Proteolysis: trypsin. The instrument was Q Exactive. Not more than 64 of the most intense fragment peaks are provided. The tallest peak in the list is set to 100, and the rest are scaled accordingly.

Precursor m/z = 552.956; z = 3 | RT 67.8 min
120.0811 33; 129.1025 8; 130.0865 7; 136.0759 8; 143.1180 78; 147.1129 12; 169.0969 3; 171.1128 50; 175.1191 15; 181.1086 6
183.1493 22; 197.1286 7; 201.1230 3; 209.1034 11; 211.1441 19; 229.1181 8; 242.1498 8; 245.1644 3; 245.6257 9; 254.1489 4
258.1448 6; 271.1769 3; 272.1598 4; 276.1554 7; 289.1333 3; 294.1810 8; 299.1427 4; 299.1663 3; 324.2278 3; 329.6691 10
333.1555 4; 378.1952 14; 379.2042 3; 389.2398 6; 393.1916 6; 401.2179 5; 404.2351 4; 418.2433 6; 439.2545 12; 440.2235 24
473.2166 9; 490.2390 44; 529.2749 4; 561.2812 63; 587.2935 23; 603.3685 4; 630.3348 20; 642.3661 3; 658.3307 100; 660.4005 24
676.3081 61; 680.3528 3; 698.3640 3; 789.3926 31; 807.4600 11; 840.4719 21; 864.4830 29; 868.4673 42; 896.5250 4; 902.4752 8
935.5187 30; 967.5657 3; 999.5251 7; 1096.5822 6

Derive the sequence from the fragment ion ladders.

At charge 3+, a precursor m/z of 552.956 gives a neutral mass of 1655.846 Da.

The y ions, taken from the C-terminus, build up from water plus a proton (19.018):
y1 175.1191: +156.1013 = R
y3 393.1916: +218.0725 = maybe A + M(+15.99), or M + S; order not shown
y4 490.2390: +97.0474 = P
y5 561.2812: +71.0422 = A
y6 676.3081: +115.0269 = D
y7 789.3926: +113.0845 = L/I
y8 902.4752: +113.0826 = L/I
y9 999.5251: +97.0499 = P
Mass difference, last y ion to MH+: 657.33 = a stretch that the mass alone does not identify

b series, reading in from the N-terminus, initial value a proton (1.007):
b? 440.2235: +439.2162 = a stretch that the mass alone does not identify
b? 587.2935: +147.0700 = F
b? 658.3307: +71.0372 = A
b? 868.4673: +210.1366 = maybe L/I + P; order not shown
b? 1096.5822: +228.1149 = maybe D + L/I, or E + V; order not shown

These singly charged ions give only part of the sequence: [gap 439.2162]FAPLLDAP[gap 218.0725]R. Mass does not tell L from I, so L stands for either.

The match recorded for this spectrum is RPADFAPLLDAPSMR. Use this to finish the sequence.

439.2162: RPAD, 439.218 by calculation
218.0725: SM, 218.073 by calculation
Whole peptide: calculated 1655.845 Da, measured 1655.846.

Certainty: 99%
Explained peaks:
175.1191 → y1 +R
393.1916 → y3 +SM
490.2390 → y4 +P
245.6257 → y4++
561.2812 → y5 +A
676.3081 → y6 +D
789.3926 → y7 +L
902.4752 → y8 +L
999.5251 → y9 +P
440.2235 → b4
587.2935 → b5 +F
658.3307 → b6 +A
329.6691 → b6++
378.1952 → b7++ +P
868.4673 → b8 +L
1096.5822 → b10 +LD
289.1333 → y2-NH3
473.2166 → y4-NH3
630.3348 → a6
840.4719 → a8
169.0969 → int. PA
183.1493 → int. PL-CO
201.1230 → int. LD-CO
211.1441 → int. PL
229.1181 → int. LD
324.2278 → int. PLL
439.2545 → int. PLLD
120.0811 → imm F
Probable second peptide in the scan: GLAGFGLTIEK, charge 2, m/z 553.32; its peaks: y1 147.1129, b2 171.1128, b3 242.1498, y2 276.1554, y3 389.2398, y5 603.3685, y7 807.4600, y8 864.4830, y9 935.5187